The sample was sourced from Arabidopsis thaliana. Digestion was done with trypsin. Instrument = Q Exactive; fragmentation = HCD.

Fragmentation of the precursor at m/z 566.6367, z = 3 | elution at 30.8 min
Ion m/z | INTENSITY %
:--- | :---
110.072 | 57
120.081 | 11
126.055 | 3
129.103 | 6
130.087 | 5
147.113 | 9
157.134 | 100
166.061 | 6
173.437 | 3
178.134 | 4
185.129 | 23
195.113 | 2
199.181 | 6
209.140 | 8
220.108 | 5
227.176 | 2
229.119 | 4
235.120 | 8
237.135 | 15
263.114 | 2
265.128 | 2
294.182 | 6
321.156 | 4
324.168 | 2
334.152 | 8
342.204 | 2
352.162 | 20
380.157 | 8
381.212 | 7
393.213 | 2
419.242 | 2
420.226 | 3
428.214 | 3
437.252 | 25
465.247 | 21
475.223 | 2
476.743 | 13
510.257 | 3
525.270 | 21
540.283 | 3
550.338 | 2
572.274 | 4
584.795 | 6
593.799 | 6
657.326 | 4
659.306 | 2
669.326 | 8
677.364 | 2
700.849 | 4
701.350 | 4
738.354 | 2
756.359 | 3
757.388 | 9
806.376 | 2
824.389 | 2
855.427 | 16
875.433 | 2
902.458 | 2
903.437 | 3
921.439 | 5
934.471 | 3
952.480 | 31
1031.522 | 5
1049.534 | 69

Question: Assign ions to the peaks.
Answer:
147.113	y1 +K
294.182	y2 +F
381.212	y3 +S
510.257	y4 +E
657.326	y5 +F
855.427	y7 +PT
428.214	y7(2+)
952.480	y8 +P
476.743	y8(2+)
1049.534	y9 +P
525.270	y9(2+)
593.799	y10(2+) +H
700.849	y12(2+) +DV
757.388	y13(2+) +I
185.129	b2 +AL
129.103	y1-H2O
130.087	y1-NH3
934.471	y8-H2O
1031.522	y9-H2O
584.795	y10-H2O(2+)
157.134	a2
195.113	internal PP
199.181	internal LI-CO
209.140	internal VH-CO
227.176	internal LI
229.119	internal ID
235.120	internal HP
237.135	internal VH
342.204	internal LID
352.162	internal DVH
393.213	internal PPPT
465.247	internal IDVH
475.223	internal PTFE
540.283	internal PPPTF
572.274	internal PPTFE
659.306	internal PPTFES
669.326	internal PPPTFE
110.072	H immonium
120.081	F immonium
701.350	y12(2+) isotope

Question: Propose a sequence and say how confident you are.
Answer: ALIDVHPPPTFESFK - firm

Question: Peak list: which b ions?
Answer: b2.

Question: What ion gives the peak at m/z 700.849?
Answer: The peak at m/z 700.849 is y12(2+): the last 12 residues (DVHPPPTFESFK), charge 2+.